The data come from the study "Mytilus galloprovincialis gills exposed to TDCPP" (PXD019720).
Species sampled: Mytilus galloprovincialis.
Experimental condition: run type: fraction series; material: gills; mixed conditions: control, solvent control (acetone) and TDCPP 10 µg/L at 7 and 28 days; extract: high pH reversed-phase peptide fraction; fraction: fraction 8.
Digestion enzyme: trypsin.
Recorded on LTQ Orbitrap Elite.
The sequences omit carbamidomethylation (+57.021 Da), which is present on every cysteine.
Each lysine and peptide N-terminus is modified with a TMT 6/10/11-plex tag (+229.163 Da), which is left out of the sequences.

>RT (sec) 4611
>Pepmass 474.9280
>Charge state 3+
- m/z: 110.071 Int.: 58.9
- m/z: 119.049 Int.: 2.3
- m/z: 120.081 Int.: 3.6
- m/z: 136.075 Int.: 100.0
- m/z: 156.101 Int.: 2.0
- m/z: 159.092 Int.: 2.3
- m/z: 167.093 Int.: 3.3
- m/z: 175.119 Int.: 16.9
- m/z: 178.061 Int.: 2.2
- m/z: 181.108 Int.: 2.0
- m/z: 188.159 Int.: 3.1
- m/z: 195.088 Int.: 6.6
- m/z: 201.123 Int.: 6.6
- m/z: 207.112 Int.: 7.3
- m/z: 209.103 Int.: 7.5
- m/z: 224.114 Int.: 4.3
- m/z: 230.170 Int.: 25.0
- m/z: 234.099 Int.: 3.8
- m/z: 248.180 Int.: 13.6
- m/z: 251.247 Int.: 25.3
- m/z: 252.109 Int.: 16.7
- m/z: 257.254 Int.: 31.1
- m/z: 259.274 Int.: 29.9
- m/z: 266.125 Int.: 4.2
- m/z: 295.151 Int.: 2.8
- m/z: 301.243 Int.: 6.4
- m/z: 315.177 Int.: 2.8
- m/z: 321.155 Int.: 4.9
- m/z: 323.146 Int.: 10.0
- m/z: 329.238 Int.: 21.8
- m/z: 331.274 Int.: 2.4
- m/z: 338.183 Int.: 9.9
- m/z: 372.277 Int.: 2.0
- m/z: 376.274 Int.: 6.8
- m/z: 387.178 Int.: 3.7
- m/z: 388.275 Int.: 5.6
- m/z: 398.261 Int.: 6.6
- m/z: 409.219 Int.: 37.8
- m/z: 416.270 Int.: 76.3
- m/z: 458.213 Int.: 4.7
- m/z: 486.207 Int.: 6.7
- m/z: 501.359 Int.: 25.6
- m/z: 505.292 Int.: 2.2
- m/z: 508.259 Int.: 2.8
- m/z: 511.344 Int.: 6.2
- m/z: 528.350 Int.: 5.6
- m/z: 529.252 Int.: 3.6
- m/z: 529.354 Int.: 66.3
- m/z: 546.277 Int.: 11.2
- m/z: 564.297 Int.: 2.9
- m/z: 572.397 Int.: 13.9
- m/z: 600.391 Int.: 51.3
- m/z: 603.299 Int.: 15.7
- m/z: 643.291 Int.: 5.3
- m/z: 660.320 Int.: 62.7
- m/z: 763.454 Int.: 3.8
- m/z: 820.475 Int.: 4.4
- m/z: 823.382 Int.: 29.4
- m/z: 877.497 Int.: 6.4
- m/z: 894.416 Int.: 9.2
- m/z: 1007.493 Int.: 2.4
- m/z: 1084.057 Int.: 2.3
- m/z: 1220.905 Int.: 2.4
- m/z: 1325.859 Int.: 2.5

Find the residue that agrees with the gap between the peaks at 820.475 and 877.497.
Peak-to-peak difference 57.022; matches glycine (G), residue mass 57.021.

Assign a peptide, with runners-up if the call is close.
VSLAYGGHAYR
Est. probability: 99%

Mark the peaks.
110.071 = imm H | 136.075 = imm Y | 167.093 = int(GH-CO) | 175.119 = y1+ | 181.108 = int(HA-CO) | 195.088 = int(GH) | 201.123 = int(SL) | 209.103 = int(HA) | 230.170 = whole tag | 252.109 = int(GGH) | 266.125 = int(GHA) | 301.243 = a1+ | 321.155 = y2-NH3+ | 323.146 = int(GGHA) | 329.238 = b1+ | 338.183 = y2+ | 388.275 = a2+ | 398.261 = b2-H2O+ | 409.219 = y3+ | 416.270 = b2+ | 501.359 = a3+ | 511.344 = b3-H2O+ | 529.252 = y4-NH3+ | 529.354 = b3+ | 546.277 = y4+ | 572.397 = a4+ | 600.391 = b4+ | 603.299 = y5+ | 643.291 = y6-NH3+ | 660.320 = y6+ | 763.454 = b5+ | 820.475 = b6+ | 823.382 = y7+ | 877.497 = b7+ | 894.416 = y8+

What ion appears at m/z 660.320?
The peak at m/z 660.320 comes from y6+, that is, the last 6 residues (GGHAYR), charge 1+.

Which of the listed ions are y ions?
y1, y2, y3, y4, y5, y6, y7 and y8.

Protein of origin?
Uncharacterized protein (MGAL_10B007170, A0A8B6D801), residues 41 to 51 (other genes whose proteins hold it: 1).

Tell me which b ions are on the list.
b1, b2, b3, b4, b5, b6 and b7.